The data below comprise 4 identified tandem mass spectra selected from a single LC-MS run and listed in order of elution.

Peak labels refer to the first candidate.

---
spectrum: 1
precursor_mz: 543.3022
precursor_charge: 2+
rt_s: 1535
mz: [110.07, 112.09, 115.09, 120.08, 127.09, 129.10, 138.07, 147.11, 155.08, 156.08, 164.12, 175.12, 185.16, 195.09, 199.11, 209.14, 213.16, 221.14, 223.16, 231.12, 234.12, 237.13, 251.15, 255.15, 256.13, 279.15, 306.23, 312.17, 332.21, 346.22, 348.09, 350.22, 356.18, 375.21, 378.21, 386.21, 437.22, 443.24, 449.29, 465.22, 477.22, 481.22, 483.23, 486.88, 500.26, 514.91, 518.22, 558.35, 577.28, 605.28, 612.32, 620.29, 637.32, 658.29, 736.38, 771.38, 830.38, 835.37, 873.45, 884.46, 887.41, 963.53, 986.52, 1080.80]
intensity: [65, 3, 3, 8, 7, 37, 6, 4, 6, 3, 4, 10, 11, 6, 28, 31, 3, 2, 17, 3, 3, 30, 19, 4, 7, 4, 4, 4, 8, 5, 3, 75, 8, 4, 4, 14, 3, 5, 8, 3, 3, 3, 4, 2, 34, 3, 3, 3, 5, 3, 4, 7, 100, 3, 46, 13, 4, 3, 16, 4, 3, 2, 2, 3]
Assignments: 110.07 [Imm-H], 112.09 [Imm-R-NH3], 127.09 [internal GP-CO], 155.08 [internal GP], 175.12 [y1+], 185.16 [a2+], 195.09 [internal HG], 209.14 [internal HV-CO], 213.16 [b2+], 223.16 [internal LH-CO], 237.13 [internal HV], 251.15 [internal LH], 255.15 [y2-NH3+], 312.17 [y3-NH3+], 332.21 [b3-H2O+], 350.22 [b3+], 386.21 [y4+], 437.22 [y9++], 443.24 [y5+], 449.29 [b4+], 483.23 [y6-NH3+], 500.26 [y6+], 620.29 [y7-NH3+], 637.32 [y7+], 736.38 [y8+], 873.45 [y9+], 986.52 [y10+]
Sequences that fit: {"VLHVHGGGGPR": "firm, 99%"}
Precursor error: +0.8 ppm | Bond coverage: 8 of 10 | Organism: Homo sapiens | Observed mass: 1084.590 Da | Stretches of unproven order: G8-P10

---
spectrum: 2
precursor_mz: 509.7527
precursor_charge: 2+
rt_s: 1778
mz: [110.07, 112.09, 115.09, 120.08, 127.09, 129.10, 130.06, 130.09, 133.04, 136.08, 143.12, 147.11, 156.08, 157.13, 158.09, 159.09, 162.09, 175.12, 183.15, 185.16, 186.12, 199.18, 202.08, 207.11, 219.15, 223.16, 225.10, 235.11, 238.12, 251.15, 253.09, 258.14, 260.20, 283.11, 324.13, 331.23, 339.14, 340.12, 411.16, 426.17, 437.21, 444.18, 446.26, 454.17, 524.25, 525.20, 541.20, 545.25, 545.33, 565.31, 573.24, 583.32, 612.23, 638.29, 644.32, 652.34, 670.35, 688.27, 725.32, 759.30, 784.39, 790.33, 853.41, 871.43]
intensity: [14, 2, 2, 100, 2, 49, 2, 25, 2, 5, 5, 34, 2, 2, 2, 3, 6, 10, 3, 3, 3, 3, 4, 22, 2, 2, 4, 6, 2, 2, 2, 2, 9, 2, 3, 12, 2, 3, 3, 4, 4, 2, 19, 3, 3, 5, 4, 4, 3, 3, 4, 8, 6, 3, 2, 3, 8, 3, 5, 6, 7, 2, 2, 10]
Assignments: 110.07 [Imm-H], 120.08 [Imm-F], 129.10 [y1-H2O+], 130.09 [y1-NH3+], 147.11 [y1+], 202.08 [internal SN], 207.11 [a2+], 225.10 [internal SH], 235.11 [b2+], 253.09 [internal HN(+0.98)], 260.20 [y2+], 324.13 [internal HN(+0.98)A], 331.23 [y3+], 339.14 [internal NSH], 340.12 [internal SHN(+0.98)], 411.16 [internal SHN(+0.98)A], 426.17 [internal SNSH], 437.21 [internal HN(+0.98)AL], 446.26 [y4+], 454.17 [internal NSHN(+0.98)], 545.25 [a5+], 573.24 [b5+], 583.32 [y5+], 652.34 [y6-H2O+], 670.35 [y6+], 688.27 [b6+], 759.30 [b7+], 784.39 [y7+], 853.41 [y8-H2O+], 871.43 [y8+]
Sequences that fit: {"FSNSHN(+0.98)ALK": "firm, 99%"}
Precursor error: +2.8 ppm | Bond coverage: 8 of 8 | Organism: Homo sapiens | Observed mass: 1017.491 Da | Stretches of unproven order: none

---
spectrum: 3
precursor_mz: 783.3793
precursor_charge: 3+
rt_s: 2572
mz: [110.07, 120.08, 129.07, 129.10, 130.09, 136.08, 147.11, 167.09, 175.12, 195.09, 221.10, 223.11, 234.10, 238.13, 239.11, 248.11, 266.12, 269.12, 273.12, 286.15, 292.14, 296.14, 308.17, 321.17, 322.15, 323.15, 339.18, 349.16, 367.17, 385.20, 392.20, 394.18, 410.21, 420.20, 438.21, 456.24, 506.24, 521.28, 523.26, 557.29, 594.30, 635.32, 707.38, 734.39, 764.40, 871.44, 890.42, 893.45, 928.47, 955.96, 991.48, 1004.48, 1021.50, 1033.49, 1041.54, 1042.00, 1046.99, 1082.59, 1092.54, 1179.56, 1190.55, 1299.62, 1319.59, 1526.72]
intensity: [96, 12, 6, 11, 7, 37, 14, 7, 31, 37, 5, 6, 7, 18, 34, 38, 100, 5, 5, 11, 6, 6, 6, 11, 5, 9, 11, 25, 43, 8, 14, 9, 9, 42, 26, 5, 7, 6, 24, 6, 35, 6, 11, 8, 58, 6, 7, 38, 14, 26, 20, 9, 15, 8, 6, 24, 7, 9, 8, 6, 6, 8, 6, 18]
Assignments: 110.07 [Imm-H], 129.07 [b2+], 136.08 [Imm-Y], 167.09 [internal GH-CO], 175.12 [y1+], 195.09 [internal GH], 221.10 [internal HT-H2O], 238.13 [a3+], 239.11 [internal HT], 248.11 [b3-H2O+], 266.12 [b3+], 286.15 [y2-NH3+], 296.14 [internal GHT], 339.18 [a4+], 349.16 [b4-H2O+], 367.17 [b4+], 385.20 [internal PMR], 410.21 [a5+], 420.20 [b5-H2O+], 438.21 [b5+], 456.24 [internal APMR], 506.24 [y4-NH3+], 523.26 [y4+], 594.30 [y5+], 707.38 [y6+], 764.40 [y7+], 893.45 [y8+], 955.96 [y17++], 991.48 [y18++], 1004.48 [y9-NH3+], 1021.50 [y9+], 1033.49 [y19-NH3++], 1042.00 [y19++], 1092.54 [y10+], 1179.56 [y11+], 1526.72 [y14+]
Sequences that fit: {"AGHTAPMRPSYSAQEGLAGYQR": "firm, 99%"}
Precursor error: +1.4 ppm | Bond coverage: 14 of 21 | Organism: Homo sapiens | Observed mass: 2347.116 Da | Stretches of unproven order: A1-G2, P6-R8, P9-Y11, G19-Q21

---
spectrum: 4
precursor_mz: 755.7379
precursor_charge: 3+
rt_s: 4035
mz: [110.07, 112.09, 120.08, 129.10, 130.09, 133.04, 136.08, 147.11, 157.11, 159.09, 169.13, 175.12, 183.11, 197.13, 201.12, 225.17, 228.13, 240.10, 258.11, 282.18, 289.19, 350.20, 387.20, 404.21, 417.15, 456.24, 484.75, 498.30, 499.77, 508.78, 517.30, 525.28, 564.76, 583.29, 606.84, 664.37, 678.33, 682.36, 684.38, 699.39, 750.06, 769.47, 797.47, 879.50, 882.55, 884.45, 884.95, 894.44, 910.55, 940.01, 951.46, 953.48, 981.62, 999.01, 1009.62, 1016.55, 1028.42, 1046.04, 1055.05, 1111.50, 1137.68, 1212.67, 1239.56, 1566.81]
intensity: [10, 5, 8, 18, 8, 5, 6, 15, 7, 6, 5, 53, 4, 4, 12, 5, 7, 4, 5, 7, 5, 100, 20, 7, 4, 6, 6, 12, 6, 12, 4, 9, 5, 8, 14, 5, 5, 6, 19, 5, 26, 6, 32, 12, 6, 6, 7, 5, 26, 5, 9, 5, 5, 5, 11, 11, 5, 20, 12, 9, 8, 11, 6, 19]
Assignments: 112.09 [Imm-R-NH3], 133.04 [Imm-C(cam)], 157.11 [y1-H2O+], 159.09 [Imm-W], 175.12 [y1+], 228.13 [internal VQ], 350.20 [y6++], 387.20 [y3+], 456.24 [y8++], 484.75 [y9++], 498.30 [b4+], 525.28 [internal PDVGR], 564.76 [y10++], 583.29 [y5-NH3+], 678.33 [y12++], 682.36 [y6-NH3+], 684.38 [b5+], 699.39 [y6+], 750.06 [p-NH3+++], 769.47 [a6+], 797.47 [b6+], 882.55 [a7+], 884.45 [y15++], 884.95 [y15++ isotope], 894.44 [y8-NH3+], 910.55 [b7+], 940.01 [b16++], 951.46 [y9-NH3+], 981.62 [a8+], 1009.62 [b8+], 1046.04 [b18++], 1055.05 [y18++], 1111.50 [y10-NH3+], 1137.68 [b9+], 1239.56 [y11-NH3+], 1566.81 [b13+]
Sequences that fit: {"RLVEWIIVQC(+57.02)GPDVGRPDR": "firm, 99%"}
Precursor error: +3.1 ppm | Bond coverage: 12 of 18 | Organism: Homo sapiens | Observed mass: 2264.192 Da | Stretches of unproven order: L2-E4, P12-D13, V14-R16, P17-D18

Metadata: Origin (species): Homo sapiens. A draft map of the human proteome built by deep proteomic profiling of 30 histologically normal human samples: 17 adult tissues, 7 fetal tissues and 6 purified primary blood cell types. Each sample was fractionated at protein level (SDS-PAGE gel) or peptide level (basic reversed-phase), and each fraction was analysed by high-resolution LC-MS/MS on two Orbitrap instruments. The sample: clinical group: histologically normal; time: adult; material: rectum; extract: basic reversed-phase peptide fractionation; method: basic reversed-phase fractionation, LTQ Orbitrap Elite; fraction: 04. Ions fragmented via HCD.